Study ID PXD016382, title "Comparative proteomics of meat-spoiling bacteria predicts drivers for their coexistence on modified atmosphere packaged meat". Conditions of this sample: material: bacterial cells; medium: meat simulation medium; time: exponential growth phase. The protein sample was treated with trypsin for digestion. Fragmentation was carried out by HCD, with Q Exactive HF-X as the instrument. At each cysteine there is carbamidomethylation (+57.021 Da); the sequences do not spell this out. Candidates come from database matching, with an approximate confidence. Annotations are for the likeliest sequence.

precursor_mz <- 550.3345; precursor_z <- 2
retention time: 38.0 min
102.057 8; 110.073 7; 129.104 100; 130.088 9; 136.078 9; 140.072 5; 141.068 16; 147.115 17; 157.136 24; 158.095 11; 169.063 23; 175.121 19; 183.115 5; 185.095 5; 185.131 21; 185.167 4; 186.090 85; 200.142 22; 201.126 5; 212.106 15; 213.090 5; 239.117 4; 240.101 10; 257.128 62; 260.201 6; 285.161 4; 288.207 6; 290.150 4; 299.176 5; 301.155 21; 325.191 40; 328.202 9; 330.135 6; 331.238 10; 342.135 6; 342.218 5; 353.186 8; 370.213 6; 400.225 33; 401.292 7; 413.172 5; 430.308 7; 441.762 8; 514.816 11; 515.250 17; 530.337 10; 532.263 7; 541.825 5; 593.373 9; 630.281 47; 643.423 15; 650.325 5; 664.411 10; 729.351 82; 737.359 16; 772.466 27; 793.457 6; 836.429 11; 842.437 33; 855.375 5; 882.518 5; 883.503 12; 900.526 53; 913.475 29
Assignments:
102.057 → imm. E
158.095 → y1-NH3
175.121 → y1
183.115 → b2-NH3
200.142 → b2
288.207 → y2
328.202 → b3
401.292 → y3
441.762 → y7-H2O^2
514.816 → y8^2
530.337 → y4
541.825 → p-NH3^2
643.423 → y5
772.466 → y6
882.518 → y7-H2O
883.503 → y7-NH3
900.526 → y7
ID: AKQELELIR
Confidence: 0.99
Also possible: none in contention
PTMs: none; Molecular formula: C48H86N14O15; Calculated monoisotopic mass: 1098.6397 Da; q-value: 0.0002; Organism: Carnobacterium maltaromaticum; Measured neutral mass: 1098.654 Da; Order taken from the database: none